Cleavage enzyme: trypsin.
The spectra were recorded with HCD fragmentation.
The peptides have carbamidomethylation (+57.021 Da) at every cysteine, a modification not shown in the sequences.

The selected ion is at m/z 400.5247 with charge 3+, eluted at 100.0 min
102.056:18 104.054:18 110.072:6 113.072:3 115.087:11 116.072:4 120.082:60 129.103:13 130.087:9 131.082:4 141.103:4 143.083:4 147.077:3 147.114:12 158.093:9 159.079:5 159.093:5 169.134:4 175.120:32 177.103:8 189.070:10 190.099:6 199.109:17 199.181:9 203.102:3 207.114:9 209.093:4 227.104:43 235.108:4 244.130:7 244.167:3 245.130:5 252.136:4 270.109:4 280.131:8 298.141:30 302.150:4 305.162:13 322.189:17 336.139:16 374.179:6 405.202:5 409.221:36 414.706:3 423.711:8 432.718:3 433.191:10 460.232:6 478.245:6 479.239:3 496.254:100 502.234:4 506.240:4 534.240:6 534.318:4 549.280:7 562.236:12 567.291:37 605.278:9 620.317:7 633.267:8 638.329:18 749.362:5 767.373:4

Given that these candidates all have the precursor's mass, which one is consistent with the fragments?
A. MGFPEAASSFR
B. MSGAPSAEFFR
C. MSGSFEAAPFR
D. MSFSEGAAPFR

Candidate A: MGFPEAASSFR.

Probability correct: 99%
Fragment assignments:
175.120: y1
322.189: y2
409.221: y3
496.254: y4
567.291: y5
638.329: y6
767.373: y7
432.718: y8^2
189.070: b2
336.139: b3
433.191: b4
562.236: b5
633.267: b6
158.093: y1-NH3
305.162: y2-NH3
478.245: y4-H2O
549.280: y5-H2O
620.317: y6-H2O
749.362: y7-H2O
423.711: y8-H2O^2
534.240: a5
605.278: a6
115.087: int AA-CO
143.083: int AA
199.109: int PE-CO
207.114: int SF-CO
209.093: int PE-H2O
227.104: int PE
235.108: int SF
245.130: int FP
280.131: int PEA-H2O
298.141: int PEA
302.150: int GFP
102.056: imm E
104.054: imm M
120.082: imm F